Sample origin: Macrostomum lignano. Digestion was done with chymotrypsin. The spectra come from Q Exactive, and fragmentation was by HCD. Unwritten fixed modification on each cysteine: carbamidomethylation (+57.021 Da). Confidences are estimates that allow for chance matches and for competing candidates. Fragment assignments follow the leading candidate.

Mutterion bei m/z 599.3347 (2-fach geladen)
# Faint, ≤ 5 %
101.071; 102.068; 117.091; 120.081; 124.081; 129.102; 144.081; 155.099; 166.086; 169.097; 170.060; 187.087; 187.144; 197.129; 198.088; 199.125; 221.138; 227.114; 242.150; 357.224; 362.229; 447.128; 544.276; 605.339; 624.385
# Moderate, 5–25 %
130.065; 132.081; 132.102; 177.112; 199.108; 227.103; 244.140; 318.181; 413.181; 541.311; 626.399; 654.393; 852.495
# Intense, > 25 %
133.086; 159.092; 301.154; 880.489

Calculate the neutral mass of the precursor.
Evaluating 2 × (m/z − 1.00728) gives 1196.655 Da.

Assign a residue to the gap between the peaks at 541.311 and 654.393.
Observed 113.082, residue mass 113.084, matched to leucine or isoleucine (L/I).

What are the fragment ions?
132.102 → y1 +L
318.181 → y2 +W
544.276 → y4 +PE
244.140 → b2 +SR
357.224 → b3 +I
541.311 → b5 +PS
654.393 → b6 +L
880.489 → b8 +PE
227.114 → b2-NH3
626.399 → a6
852.495 → a8
199.108 → int(PE-CO)
227.103 → int(PE)
413.181 → int(PEW)
159.092 → immonium W

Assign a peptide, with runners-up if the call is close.
SRIPSLPEWL - 99%

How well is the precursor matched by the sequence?
That is an error of -0.4 ppm, since the calculated m/z is 599.3350.